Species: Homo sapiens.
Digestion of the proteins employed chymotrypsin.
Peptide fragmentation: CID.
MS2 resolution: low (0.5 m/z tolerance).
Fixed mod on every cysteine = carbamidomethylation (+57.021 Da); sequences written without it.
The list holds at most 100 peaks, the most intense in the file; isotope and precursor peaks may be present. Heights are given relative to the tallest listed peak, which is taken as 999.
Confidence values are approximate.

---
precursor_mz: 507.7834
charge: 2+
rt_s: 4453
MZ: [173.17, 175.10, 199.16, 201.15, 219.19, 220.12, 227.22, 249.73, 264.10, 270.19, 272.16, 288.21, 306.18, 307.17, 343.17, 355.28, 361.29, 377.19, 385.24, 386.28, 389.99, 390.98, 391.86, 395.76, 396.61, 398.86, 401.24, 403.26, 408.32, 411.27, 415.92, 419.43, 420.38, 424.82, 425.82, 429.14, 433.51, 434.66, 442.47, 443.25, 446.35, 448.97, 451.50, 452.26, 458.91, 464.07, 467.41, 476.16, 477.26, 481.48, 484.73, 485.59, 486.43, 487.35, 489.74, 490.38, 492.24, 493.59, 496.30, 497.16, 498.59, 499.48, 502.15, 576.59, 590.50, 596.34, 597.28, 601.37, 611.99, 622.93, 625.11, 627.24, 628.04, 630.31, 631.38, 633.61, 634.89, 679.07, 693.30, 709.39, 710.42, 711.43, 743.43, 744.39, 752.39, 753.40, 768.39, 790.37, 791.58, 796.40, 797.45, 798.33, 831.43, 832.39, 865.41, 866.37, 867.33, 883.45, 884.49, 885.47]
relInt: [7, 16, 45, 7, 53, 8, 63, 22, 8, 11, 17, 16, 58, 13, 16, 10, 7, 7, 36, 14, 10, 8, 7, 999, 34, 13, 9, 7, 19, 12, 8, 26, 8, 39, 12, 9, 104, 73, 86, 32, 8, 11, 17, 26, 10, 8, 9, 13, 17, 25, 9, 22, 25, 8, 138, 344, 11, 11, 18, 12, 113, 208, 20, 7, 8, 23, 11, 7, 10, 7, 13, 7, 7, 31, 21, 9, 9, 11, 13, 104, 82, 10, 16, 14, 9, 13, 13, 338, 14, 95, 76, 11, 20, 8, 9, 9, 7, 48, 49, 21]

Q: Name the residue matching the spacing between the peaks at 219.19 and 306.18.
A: Between the peaks lies a gap of 86.99, matching serine (S), for which the residue mass is 87.03.

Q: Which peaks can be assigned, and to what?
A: 219.19: y2+ +SL, 306.18: y3+ +S, 630.31: y6+ +PNL, 385.24: b3+ +DRL, 596.34: b5+ +PN, 709.39: b6+ +L, 796.40: b7+ +S, 883.45: b8+ +S, 442.47: b8++, 498.59: prec-H2O++, 597.28: b5+ 13C

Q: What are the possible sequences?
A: DRLPNLSSL (0.99)

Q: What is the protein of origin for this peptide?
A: Platelet glycoprotein V (GP5, P40197), residues 239 to 247.

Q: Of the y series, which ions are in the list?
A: y2, y3 and y6.

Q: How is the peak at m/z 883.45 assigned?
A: m/z 883.45 is labelled b8+, which refers to the first 8 residues (DRLPNLSS), charge 1+.

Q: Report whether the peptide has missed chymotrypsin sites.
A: missed=1; after L6.